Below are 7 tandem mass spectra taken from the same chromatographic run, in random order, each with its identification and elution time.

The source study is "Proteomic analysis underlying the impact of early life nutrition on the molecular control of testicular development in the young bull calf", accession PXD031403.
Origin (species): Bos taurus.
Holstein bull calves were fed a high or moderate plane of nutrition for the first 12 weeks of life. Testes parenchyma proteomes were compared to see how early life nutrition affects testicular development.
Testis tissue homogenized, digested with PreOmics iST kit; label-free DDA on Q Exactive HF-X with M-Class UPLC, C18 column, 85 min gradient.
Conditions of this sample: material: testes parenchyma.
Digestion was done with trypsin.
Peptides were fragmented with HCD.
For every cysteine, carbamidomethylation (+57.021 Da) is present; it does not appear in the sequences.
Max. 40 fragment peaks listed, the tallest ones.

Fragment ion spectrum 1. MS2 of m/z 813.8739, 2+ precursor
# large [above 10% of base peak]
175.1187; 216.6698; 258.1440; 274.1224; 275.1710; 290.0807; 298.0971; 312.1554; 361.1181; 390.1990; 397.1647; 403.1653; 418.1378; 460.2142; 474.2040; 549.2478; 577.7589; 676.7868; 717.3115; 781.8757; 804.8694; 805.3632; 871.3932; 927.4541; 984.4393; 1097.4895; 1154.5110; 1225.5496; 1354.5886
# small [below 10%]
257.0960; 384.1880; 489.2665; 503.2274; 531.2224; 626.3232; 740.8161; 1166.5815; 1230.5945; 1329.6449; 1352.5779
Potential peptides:
#1 HCVM(+15.99)GVTEAHVDQK - 99%
Fragment assignments:
258.1440 y2-NH3
275.1710 y2
298.0971 b2
390.1990 y3
397.1647 b3
489.2665 y4
626.3232 y5
676.7868 b12++
740.8161 b13++
781.8757 parent-CH4SO++
804.8694 parent-H2O++
805.3632 parent-NH3++
927.4541 y8
1166.5815 y11-CH4SO
1230.5945 y11
1329.6449 y12
1352.5779 b12
RT: 20.0 min

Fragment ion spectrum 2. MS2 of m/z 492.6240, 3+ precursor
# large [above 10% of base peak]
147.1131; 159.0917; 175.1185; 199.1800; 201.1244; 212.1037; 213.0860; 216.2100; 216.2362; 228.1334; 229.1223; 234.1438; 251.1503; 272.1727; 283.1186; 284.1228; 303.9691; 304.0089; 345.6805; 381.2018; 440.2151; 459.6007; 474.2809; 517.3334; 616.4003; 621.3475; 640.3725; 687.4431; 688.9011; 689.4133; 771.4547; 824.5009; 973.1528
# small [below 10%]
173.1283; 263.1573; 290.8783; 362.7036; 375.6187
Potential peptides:
#1 VPNIDLHAVGLLSK - 99%
Fragment assignments:
147.1131 y1
228.1334 AVG internal
234.1438 y2
440.2151 PNID internal
459.6007 y13+++
517.3334 y5
616.4003 y6
640.3725 y12++
687.4431 y7
688.9011 y13++
824.5009 y8
RT: 81.2 min

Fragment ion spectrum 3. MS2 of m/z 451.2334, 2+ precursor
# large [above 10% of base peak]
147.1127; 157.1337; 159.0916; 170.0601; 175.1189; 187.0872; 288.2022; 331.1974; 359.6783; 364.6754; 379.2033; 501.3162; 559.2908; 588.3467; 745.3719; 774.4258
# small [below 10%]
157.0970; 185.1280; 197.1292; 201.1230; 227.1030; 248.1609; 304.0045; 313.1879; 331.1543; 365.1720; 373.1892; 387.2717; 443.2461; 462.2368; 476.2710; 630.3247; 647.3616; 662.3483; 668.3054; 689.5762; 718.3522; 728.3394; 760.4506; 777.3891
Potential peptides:
#1 GVWPMPSK - 99%
Fragment assignments:
147.1127 y1
157.0970 b2
159.0916 imm. W
313.1879 y3-H2O
331.1974 y3
364.6754 y6-NH3++
373.1892 y6++
462.2368 y4
559.2908 y5
728.3394 y6-NH3
745.3719 y6
RT: 56.0 min

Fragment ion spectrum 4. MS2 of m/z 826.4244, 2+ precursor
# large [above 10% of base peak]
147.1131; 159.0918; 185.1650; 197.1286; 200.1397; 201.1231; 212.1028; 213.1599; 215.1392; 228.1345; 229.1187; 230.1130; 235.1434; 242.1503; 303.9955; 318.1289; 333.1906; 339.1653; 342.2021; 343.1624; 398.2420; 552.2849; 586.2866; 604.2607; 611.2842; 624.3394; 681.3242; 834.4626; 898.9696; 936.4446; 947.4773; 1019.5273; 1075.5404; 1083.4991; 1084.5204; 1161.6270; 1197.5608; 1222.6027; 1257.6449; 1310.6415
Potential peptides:
#1 LVEINFPVEYDWK - 99%
Fragment assignments:
147.1131 y1
159.0918 imm. W
185.1650 a2
197.1286 PV internal
200.1397 IN-CO internal
201.1231 VE-CO internal
213.1599 b2
228.1345 IN internal
229.1187 VE internal
333.1906 y2
342.2021 b3
604.2607 PVEYD internal
611.2842 y4
936.4446 y7
1083.4991 y8
1197.5608 y9
1310.6415 y10
RT: 98.1 min

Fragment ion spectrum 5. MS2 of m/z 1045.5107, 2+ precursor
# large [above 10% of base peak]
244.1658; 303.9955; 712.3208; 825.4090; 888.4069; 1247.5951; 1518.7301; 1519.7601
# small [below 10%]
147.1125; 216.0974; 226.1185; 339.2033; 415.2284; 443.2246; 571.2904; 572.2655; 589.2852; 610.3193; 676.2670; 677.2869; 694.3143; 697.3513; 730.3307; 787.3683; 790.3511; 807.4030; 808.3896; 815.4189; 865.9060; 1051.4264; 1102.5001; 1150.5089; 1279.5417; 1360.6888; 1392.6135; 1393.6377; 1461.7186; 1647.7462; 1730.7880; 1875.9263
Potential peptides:
#1 SQGGLEGTIPYVTTDYNFK - 99%
Fragment assignments:
147.1125 y1
216.0974 b2
415.2284 a5
443.2246 b5
571.2904 y4
572.2655 b6
712.3208 b8-H2O
730.3307 b8
787.3683 y6
825.4090 b9-H2O
888.4069 y7
1247.5951 y10
1360.6888 y11
1461.7186 y12
1518.7301 y13
Probable co-eluting peptide: VMQPQILEVNFNPDCER [z=2] - y5 676.2670, y8 1051.4264, y10 1279.5417, y11 1392.6135
RT: 84.9 min

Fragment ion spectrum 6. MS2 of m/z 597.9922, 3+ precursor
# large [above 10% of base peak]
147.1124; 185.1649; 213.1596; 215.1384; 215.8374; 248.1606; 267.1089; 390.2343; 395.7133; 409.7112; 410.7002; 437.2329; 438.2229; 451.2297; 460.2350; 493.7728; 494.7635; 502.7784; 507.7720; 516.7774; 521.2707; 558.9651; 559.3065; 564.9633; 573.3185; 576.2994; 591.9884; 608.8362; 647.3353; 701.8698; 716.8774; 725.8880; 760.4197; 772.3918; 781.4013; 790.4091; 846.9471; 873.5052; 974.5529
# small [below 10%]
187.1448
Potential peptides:
#1 VLEHTTHTLLAGEAATK - 99%
Fragment assignments:
147.1124 y1
185.1649 a2
187.1448 TL-CO internal
213.1596 b2
215.1384 TL internal
248.1606 y2
267.1089 EH internal
390.2343 y4
409.7112 b7++
451.2297 b8-H2O++
460.2350 b8++
507.7720 b9-H2O++
516.7774 b9++
573.3185 b10++
576.2994 y6
591.9884 parent-H2O+++
608.8362 b11++
647.3353 y7
701.8698 b13++
716.8774 y14-H2O++
725.8880 y14++
760.4197 y8
781.4013 y15-H2O++
790.4091 y15++
846.9471 y16++
873.5052 y9
974.5529 y10
RT: 38.8 min

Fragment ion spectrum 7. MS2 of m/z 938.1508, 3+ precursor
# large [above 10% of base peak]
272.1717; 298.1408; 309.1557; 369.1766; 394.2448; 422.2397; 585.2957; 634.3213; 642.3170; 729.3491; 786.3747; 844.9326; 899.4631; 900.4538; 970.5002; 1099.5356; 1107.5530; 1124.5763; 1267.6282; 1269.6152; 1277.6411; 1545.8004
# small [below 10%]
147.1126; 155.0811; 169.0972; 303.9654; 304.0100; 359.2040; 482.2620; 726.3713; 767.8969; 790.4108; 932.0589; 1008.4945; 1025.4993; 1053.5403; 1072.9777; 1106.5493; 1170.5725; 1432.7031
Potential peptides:
#1 VPWVTLENGGAPGPGLPAEALGSGPESPR - 99%
Fragment assignments:
155.0811 PG internal
169.0972 AP internal
272.1717 y2
298.1408 PAE internal
309.1557 PGPG internal
359.2040 y3
369.1766 PAEA internal
422.2397 PGPGL internal
482.2620 PAEAL internal
585.2957 y5
634.3213 y13++
642.3170 y6
729.3491 y7
767.8969 y16++
786.3747 y8
844.9326 y18++
899.4631 y9
900.4538 y20-NH3++
970.5002 y10
1053.5403 b10
1099.5356 y11
1106.5493 b11-H2O
1107.5530 b11-NH3
1124.5763 b11
1170.5725 y12
1267.6282 y13
1432.7031 b15
1545.8004 b16
RT: 96.0 min